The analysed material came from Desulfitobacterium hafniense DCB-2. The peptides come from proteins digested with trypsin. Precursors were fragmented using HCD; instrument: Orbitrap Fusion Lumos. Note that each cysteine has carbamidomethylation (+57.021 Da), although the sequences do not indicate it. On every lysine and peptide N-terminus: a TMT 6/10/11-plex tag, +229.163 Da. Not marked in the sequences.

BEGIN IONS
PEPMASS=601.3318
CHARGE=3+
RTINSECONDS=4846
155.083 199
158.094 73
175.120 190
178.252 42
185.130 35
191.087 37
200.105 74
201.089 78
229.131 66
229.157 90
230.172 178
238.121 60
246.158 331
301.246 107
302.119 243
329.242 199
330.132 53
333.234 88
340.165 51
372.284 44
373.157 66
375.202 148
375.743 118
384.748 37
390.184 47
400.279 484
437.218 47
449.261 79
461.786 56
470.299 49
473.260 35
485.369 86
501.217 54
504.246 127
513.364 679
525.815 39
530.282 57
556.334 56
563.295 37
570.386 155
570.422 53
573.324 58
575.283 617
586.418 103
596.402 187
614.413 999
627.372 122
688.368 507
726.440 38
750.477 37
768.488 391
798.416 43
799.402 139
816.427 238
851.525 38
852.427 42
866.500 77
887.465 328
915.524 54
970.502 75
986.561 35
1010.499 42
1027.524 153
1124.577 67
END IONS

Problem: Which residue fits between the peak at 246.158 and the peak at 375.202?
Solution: Here the gap is 129.044, a match for glutamate (E) with its residue mass of 129.043.

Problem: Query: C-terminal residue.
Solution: R, arginine.

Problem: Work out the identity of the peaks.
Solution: {"y1 +R": 175.12, "y2 +A": 246.16, "y3 +E": 375.20, "y4 +E": 504.25, "y5 +A": 575.28, "y6 +I": 688.37, "y7 +Q": 816.43, "y8 +A": 887.47, "b1 +V": 329.24, "b2 +A": 400.28, "b3 +L": 513.36, "b4 +T": 614.41, "b6 +PG": 768.49, "b7 +M[+15.9949]": 915.52, "b8 +A": 986.56, "y1-NH3": 158.09, "y2-NH3": 229.13, "y7-H2O": 798.42, "y7-NH3": 799.40, "y9-CH4SO": 970.50, "y10-CH4SO": 1027.52, "y11-CH4SO": 1124.58, "b4-H2O": 596.40, "b6-H2O": 750.48, "b7-CH4SO": 851.53, "a1": 301.25, "a2": 372.28, "a3": 485.37, "a4": 586.42, "internal PG": 155.08, "internal AL": 185.13, "internal AQ": 200.11, "internal AE": 201.09, "internal PGM[+15.9949]": 302.12, "internal AEE": 330.13, "internal PGM[+15.9949]A": 373.16, "internal PGM[+15.9949]AQ": 501.22, "tag ion": 230.17}

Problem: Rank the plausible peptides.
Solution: VALTPGM[+15.9949]AQIAEEAR 0.99

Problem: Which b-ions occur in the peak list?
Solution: b1, b2, b3, b4, b6, b7 and b8.

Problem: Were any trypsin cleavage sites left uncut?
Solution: No site was missed.

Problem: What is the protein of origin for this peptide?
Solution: Methyl-accepting chemotaxis sensory transducer (Dhaf_4636, B8FXN6), residues 7 to 21.